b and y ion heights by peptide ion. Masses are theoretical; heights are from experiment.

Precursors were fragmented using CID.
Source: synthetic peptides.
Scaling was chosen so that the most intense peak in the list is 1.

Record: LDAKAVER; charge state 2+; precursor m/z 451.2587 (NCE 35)
175.119 = 0.05 [y1]
229.118 = 0.10 [b2]
300.155 = 0.02 [b3]
301.685 = 0.04 [y5^2]
304.162 = 0.03 [y2]
337.203 = 1.00 [y6^2]
394.717 = 0.16 [y7^2]
403.230 = 0.12 [y3]
428.250 = 0.03 [b4]
474.267 = 0.52 [y4]
499.287 = 0.04 [b5]
598.356 = 0.01 [b6]
602.362 = 0.10 [y5]
673.399 = 0.23 [y6]
727.398 = 0.03 [b7]
788.426 = 0.04 [y7]

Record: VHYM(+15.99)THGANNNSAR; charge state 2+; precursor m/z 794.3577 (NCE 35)
237.135 = 0.06 [b2]
333.188 = 0.03 [y3]
400.198 = 0.13 [b3]
447.231 = 0.05 [y4]
457.203 = 0.02 [b8^2]
470.721 = 0.08 [y9^2]
521.245 = 0.02 [y10^2]
547.233 = 0.13 [b4]
561.274 = 0.10 [y5]
594.762 = 0.13 [y11^2]
628.267 = 0.02 [b11^2]
648.281 = 0.05 [b5]
675.317 = 0.23 [y6]
676.294 = 0.96 [y12^2]
707.302 = 0.04 [b13^2]
744.823 = 0.13 [y13^2]
746.354 = 0.25 [y7]
785.340 = 1.00 [b6]
803.375 = 0.55 [y8]
913.398 = 0.06 [b8]
940.434 = 0.39 [y9]
1041.482 = 0.26 [y10]
1141.484 = 0.07 [b10]
1188.517 = 0.21 [y11]
1255.527 = 0.02 [b11]
1351.581 = 0.20 [y12]
1413.596 = 0.01 [b13]

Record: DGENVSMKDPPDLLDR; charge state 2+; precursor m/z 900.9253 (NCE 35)
470.740 = 0.01 [y8^2]
515.210 = 0.02 [b5]
516.314 = 0.09 [y4]
602.242 = 0.02 [b6]
631.341 = 0.03 [y5]
728.394 = 0.02 [y6]
733.282 = 0.03 [b7]
750.380 = 0.04 [y13^2]
814.901 = 0.01 [y14^2]
825.446 = 1.00 [y7]
843.412 = 0.18 [y15^2]
861.377 = 0.06 [b8]
940.473 = 0.06 [y8]
976.404 = 0.55 [b9]
1068.568 = 0.03 [y9]
1199.609 = 0.03 [y10]
1285.536 = 0.06 [b12]
1286.641 = 0.08 [y11]
1626.732 = 0.03 [b15]